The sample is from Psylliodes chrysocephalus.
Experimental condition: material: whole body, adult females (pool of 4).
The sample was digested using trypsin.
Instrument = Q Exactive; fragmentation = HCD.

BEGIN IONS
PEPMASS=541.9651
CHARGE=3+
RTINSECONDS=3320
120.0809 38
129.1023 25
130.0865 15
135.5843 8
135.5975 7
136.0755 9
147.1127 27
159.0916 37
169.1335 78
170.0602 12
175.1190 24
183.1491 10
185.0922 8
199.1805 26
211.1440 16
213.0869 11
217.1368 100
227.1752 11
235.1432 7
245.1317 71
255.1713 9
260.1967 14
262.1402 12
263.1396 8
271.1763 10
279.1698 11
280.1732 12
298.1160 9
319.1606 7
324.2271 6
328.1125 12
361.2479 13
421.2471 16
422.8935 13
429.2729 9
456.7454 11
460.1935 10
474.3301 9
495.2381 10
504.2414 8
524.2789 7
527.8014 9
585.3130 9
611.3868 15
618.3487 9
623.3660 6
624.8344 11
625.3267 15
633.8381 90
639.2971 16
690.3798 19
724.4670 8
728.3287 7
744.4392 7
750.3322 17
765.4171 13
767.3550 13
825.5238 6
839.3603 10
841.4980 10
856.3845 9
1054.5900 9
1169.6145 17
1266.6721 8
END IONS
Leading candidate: LMLPDDNTLHLTLK (99%)
Mods: none | Mass error: +2.0 ppm | Share of listed intensity explained: 52% | Cleavages seen: 11 of 13 | Order not fixed by the main ion series: L1-M2, D6-N7
Fragment ions:
129.1023 y1-H2O
130.0865 y1-NH3
147.1127 y1
183.1491 LP-CO internal
185.0922 PD-CO internal
211.1440 LP internal
213.0869 PD internal
217.1368 a2
245.1317 b2
260.1967 y2
328.1125 PDD internal
361.2479 y3
422.8935 y11^3
474.3301 y4
527.8014 y9^2
585.3130 y10^2
611.3868 y5
624.8344 y11-H2O^2
625.3267 y11-NH3^2
633.8381 y11^2
690.3798 y12^2
724.4670 y6
825.5238 y7
1054.5900 y9
1169.6145 y10
1266.6721 y11